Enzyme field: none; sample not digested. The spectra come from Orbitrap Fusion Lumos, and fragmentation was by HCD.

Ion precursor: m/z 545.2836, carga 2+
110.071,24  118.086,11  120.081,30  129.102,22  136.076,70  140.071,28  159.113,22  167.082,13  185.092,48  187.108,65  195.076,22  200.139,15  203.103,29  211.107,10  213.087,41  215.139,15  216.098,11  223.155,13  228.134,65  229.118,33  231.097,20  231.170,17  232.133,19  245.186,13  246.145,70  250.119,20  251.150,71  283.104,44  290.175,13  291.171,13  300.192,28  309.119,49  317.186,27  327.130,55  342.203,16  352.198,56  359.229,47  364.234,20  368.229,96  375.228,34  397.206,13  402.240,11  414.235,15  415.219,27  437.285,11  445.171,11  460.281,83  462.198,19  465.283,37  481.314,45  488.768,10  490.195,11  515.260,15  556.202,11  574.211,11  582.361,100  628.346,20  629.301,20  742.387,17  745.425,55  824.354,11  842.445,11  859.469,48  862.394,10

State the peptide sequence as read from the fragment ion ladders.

The uncharged mass of the precursor at m/z 545.2836 (2+) is 1088.553 Da.

From the C-terminus, the y series, with water plus one proton (19.018) as its origin:
y1 118.086: +99.068 = V
y2 231.170: +113.084 = L/I
y3 368.229: +137.059 = H
y4 481.314: +113.085 = L/I
y5 582.361: +101.047 = T
y6 745.425: +163.064 = Y
y7 859.469: +114.044 = N
The last y ion falls 230.09 short of MH+, which corresponds to a gap that may be E + T, or M + V (this step gives no order)

That gives [230.09]NYTLHLV; these steps do not settle the rest. L is written for L/I.

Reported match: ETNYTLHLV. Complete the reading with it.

230.09 Da is ET, whose residues add up to 230.090.
The peptide's calculated mass is 1088.550 Da.

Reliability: secure
Fragment assignments: 110.071 = Imm-H; 118.086 = y1; 136.076 = Imm-Y; 203.103 = a2; 213.087 = b2-H2O; 231.097 = b2; 231.170 = y2; 327.130 = b3-H2O; 352.198 = int TLH; 364.234 = int LHL; 368.229 = y3; 465.283 = int TLHL; 481.314 = y4; 490.195 = b4-H2O; 515.260 = int YTLH; 582.361 = y5; 745.425 = y6; 842.445 = y7-NH3; 859.469 = y7